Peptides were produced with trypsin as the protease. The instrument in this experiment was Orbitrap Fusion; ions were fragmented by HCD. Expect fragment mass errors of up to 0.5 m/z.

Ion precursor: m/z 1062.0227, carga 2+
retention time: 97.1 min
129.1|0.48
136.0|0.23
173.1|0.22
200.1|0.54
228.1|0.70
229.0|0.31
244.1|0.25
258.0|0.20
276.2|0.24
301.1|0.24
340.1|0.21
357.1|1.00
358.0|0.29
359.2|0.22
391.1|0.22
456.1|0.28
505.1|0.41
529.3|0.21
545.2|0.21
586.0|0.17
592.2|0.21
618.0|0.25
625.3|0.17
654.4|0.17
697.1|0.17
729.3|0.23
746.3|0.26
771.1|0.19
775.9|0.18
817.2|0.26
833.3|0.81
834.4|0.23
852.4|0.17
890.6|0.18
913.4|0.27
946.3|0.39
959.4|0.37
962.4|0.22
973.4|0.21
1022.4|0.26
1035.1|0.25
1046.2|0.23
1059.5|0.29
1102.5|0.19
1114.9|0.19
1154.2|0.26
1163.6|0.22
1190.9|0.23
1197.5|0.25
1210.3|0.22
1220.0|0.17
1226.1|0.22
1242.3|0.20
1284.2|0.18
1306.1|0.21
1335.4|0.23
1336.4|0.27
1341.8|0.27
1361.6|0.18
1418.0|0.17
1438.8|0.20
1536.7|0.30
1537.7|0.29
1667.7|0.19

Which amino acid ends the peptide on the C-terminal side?
K (lysine).

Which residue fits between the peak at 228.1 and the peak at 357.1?
A residue mass of 129.0, that of glutamate (E), matches the observed gap of 129.0.

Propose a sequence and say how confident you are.
* NIEVMNSFELLSQINDEK: firm

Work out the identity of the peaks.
{"y1-H2O+": 129.1, "a2+": 200.1, "b2+": 228.1, "y2-H2O+": 258.0, "y2+": 276.2, "b3-NH3+": 340.1, "b3+": 357.1, "b3+ isotope": 358.0, "y3+": 391.1, "b4+": 456.1, "y4+": 505.1, "y6-NH3+": 729.3, "y6+": 746.3, "y7+": 833.3, "y8+": 946.3, "y9+": 1059.5, "y13+": 1536.7, "y13+ isotope": 1537.7, "y14+": 1667.7}

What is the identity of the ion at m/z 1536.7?
The peak at m/z 1536.7 is assigned to y13+, which represents the last 13 residues (NSFELLSQINDEK), charge 1+.

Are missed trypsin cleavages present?
No missed sites.